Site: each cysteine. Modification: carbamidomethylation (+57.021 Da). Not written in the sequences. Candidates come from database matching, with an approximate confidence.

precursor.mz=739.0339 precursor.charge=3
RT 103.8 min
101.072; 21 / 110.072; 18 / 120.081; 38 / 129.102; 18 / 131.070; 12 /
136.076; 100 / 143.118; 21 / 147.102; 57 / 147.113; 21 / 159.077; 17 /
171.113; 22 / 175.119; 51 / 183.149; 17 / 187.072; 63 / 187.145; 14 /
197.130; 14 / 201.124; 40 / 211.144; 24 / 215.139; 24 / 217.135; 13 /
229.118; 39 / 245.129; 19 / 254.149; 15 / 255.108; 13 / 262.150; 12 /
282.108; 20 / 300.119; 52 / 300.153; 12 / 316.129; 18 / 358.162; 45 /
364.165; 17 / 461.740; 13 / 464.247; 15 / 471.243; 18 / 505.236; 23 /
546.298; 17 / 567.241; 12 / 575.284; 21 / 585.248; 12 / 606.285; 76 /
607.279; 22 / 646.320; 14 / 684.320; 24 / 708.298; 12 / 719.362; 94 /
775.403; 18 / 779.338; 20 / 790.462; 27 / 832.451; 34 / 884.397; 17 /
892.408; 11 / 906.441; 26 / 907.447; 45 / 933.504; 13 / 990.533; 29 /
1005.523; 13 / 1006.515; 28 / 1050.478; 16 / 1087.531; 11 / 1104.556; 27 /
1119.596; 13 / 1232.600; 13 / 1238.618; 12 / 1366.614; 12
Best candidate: EGLPSDPTSVQNGTILTNSER
Estimated probability: 99%
Theoretical neutral mass: 2214.0764 Da | Precursor error: +1.6 ppm | Backbone bonds with an ion: 12 of 20 | Neutral mass: 2214.080 Da
Fragment annotation:
101.072; 21 (imm(Q)) / 110.072; 18 (unassigned) / 120.081; 38 (unassigned) / 129.102; 18 (unassigned) / 131.070; 12 (unassigned) /
136.076; 100 (unassigned) / 143.118; 21 (unassigned) / 147.102; 57 (unassigned) / 147.113; 21 (unassigned) / 159.077; 17 (a2) /
171.113; 22 (unassigned) / 175.119; 51 (y1) / 183.149; 17 (unassigned) / 187.072; 63 (b2) / 187.145; 14 (unassigned) /
197.130; 14 (unassigned) / 201.124; 40 (unassigned) / 211.144; 24 (unassigned) / 215.139; 24 (unassigned) / 217.135; 13 (unassigned) /
229.118; 39 (unassigned) / 245.129; 19 (unassigned) / 254.149; 15 (unassigned) / 255.108; 13 (unassigned) / 262.150; 12 (unassigned) /
282.108; 20 (internal PSD-H2O) / 300.119; 52 (internal PSD) / 300.153; 12 (b3) / 316.129; 18 (unassigned) / 358.162; 45 (unassigned) /
364.165; 17 (unassigned) / 461.740; 13 (unassigned) / 464.247; 15 (unassigned) / 471.243; 18 (unassigned) / 505.236; 23 (y4) /
546.298; 17 (unassigned) / 567.241; 12 (unassigned) / 575.284; 21 (unassigned) / 585.248; 12 (internal PSDPTS) / 606.285; 76 (y5) /
607.279; 22 (unassigned) / 646.320; 14 (unassigned) / 684.320; 24 (unassigned) / 708.298; 12 (unassigned) / 719.362; 94 (y6) /
775.403; 18 (unassigned) / 779.338; 20 (unassigned) / 790.462; 27 (unassigned) / 832.451; 34 (y7) / 884.397; 17 (b9) /
892.408; 11 (unassigned) / 906.441; 26 (unassigned) / 907.447; 45 (unassigned) / 933.504; 13 (y8) / 990.533; 29 (y9) /
1005.523; 13 (unassigned) / 1006.515; 28 (y19-NH3(2+)) / 1050.478; 16 (unassigned) / 1087.531; 11 (y10-NH3) / 1104.556; 27 (y10) /
1119.596; 13 (unassigned) / 1232.600; 13 (y11) / 1238.618; 12 (unassigned) / 1366.614; 12 (b14-NH3)

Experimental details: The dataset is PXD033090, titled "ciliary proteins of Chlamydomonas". Material from Chlamydomonas reinhardtii was analysed. Sample conditions: strain: 21gr (CC-1690, mt+); genotype: wild type; material: cilia. The protein sample was treated with trypsin for digestion. Acquisition details: instrument Q Exactive HF, fragmentation HCD.